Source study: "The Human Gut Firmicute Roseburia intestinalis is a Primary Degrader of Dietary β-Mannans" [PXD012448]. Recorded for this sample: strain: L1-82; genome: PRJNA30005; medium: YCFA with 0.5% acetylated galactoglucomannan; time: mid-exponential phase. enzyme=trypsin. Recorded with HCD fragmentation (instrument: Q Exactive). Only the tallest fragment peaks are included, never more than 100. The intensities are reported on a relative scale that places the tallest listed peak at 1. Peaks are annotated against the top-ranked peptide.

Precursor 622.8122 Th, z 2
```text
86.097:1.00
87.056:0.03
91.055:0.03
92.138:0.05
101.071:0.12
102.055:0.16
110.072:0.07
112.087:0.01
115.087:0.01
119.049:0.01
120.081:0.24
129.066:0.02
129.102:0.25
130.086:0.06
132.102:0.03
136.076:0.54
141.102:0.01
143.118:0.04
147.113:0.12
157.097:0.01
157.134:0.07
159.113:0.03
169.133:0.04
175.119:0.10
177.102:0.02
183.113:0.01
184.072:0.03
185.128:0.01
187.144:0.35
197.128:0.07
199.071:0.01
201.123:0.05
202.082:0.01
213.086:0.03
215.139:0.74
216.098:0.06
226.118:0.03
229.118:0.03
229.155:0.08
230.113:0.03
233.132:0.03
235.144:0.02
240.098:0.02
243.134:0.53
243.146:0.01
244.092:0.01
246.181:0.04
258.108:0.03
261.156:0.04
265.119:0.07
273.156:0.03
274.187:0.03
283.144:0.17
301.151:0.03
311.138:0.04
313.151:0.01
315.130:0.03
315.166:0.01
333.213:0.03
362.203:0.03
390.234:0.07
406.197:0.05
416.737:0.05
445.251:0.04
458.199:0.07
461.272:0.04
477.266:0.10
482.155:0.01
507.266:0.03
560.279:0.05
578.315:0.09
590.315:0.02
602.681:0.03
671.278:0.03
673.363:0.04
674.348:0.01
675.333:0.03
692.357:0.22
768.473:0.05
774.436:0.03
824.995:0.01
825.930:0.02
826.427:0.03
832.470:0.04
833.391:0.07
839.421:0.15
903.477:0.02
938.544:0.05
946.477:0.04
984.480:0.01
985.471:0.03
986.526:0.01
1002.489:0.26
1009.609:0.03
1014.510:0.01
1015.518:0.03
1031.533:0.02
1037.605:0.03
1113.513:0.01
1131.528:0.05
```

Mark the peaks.
86.097 imm. L/I; 215.139 a2+; 136.076 imm. Y; 243.134 b2+; 1002.489 y9+; 129.102 y1-H2O+; 120.081 imm. F; 692.357 y7+; 283.144 int YF-CO; 102.055 imm. E; 839.421 y8+; 147.113 y1+; 477.266 y5+; 578.315 y6+; 229.155 y2-NH3+; 390.234 y4+; 130.086 y1-NH3+; 216.098 int NT; 1131.528 y10+; 406.197 b3+; 311.138 int YF; 246.181 y2+; 87.056 imm. N; 675.333 y7-NH3+; 333.213 y3+; 985.471 y9-NH3+; 1113.513 y10-H2O+; 984.480 y9-H2O+; 674.348 y7-H2O+

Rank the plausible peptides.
{"LEYFNTSGSVK": "firm, 99%"}

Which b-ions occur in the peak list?
b2 and b3.